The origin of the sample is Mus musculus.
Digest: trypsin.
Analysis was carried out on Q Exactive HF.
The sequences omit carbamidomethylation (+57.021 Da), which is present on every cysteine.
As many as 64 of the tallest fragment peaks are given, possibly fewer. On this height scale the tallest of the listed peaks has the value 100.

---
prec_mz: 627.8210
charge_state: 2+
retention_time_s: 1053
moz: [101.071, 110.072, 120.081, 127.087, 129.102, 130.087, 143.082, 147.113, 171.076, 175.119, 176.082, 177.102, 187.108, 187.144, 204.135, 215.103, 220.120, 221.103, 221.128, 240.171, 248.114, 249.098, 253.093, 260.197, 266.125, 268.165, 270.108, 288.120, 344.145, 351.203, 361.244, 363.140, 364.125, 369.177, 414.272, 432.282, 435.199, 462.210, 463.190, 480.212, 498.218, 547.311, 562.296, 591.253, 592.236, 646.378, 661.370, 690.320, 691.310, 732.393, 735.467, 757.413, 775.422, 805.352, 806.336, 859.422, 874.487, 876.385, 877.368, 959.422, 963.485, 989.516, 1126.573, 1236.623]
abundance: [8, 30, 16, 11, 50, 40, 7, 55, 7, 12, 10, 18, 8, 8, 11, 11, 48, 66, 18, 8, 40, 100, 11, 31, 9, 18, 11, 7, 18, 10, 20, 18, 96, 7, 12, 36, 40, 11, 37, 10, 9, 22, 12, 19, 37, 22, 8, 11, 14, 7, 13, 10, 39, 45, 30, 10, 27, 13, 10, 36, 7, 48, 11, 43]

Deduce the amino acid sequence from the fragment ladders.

Neutral precursor mass: 1253.627 Da, from m/z 627.8210 at charge 2+.

y ladder (C-terminus first), start = water + proton (19.018):
y1 147.113: +128.095 = K
y2 260.197: +113.084 = L/I
y3 361.244: +101.047 = T
y4 432.282: +71.038 = A
y5 547.311: +115.029 = D
y6 646.378: +99.067 = V
y7 775.422: +129.044 = E
y8 874.487: +99.065 = V
y9 989.516: +115.029 = D
y10 1126.573: +137.057 = H
Last y ion to MH+: 128.06 = Q

We match the spectrum to QHDVEVDATLK, calculated mass 1253.625 Da. These steps cannot tell L from I.

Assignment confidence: near certain
Fragment ions:
m/z 147.113: y1
m/z 260.197: y2
m/z 361.244: y3
m/z 432.282: y4
m/z 547.311: y5
m/z 646.378: y6
m/z 775.422: y7
m/z 874.487: y8
m/z 989.516: y9
m/z 1126.573: y10
m/z 266.125: b2
m/z 129.102: y1-18
m/z 130.087: y1-17
m/z 414.272: y4-18
m/z 757.413: y7-18
m/z 248.114: b2-18
m/z 249.098: b2-17
m/z 363.140: b3-18
m/z 364.125: b3-17
m/z 462.210: b4-18
m/z 463.190: b4-17
m/z 591.253: b5-18
m/z 592.236: b5-17
m/z 690.320: b6-18
m/z 691.310: b6-17
m/z 805.352: b7-18
m/z 806.336: b7-17
m/z 876.385: b8-18
m/z 877.368: b8-17
m/z 101.071: a1
m/z 187.108: int. DV-28
m/z 215.103: int. DV
m/z 253.093: int. HD
m/z 270.108: int. DAT-18
m/z 288.120: int. DAT
m/z 344.145: int. DVE
m/z 110.072: Imm-H